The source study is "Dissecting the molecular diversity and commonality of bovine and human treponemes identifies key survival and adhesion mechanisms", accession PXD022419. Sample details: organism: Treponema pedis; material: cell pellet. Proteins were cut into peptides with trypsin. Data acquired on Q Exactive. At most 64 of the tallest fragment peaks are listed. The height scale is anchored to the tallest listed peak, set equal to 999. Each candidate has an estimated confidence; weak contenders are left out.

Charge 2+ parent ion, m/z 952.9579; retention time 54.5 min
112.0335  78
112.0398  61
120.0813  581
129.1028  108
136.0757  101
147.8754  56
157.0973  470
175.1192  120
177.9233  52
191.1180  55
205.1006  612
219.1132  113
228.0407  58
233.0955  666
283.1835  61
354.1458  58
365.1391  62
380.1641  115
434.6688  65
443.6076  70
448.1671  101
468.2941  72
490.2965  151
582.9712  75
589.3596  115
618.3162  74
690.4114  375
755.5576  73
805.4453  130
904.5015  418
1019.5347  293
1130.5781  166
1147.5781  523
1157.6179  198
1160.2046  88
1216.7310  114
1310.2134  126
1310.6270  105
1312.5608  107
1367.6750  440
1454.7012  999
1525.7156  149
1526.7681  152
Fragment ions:
ion	m/z
y1 +R	175.1192
y4 +ITT	490.2965
y5 +V	589.3596
y6 +T	690.4114
y7 +D	805.4453
y8 +V	904.5015
y9 +D	1019.5347
y10 +Q	1147.5781
y12 +GY	1367.6750
y13 +S	1454.7012
b2 +TM	233.0955
b3 +F	380.1641
y10-NH3	1130.5781
a2	205.1006
internal FA-CO	191.1180
internal FA	219.1132
F immonium	120.0813
Y immonium	136.0757
Leading candidate: TMFASGYQDVDTVITTR, confident
PTMs: none
Mass error: +1.4 ppm
Intensity explained: 69%
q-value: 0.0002
Precursor neutral mass: 1903.901 Da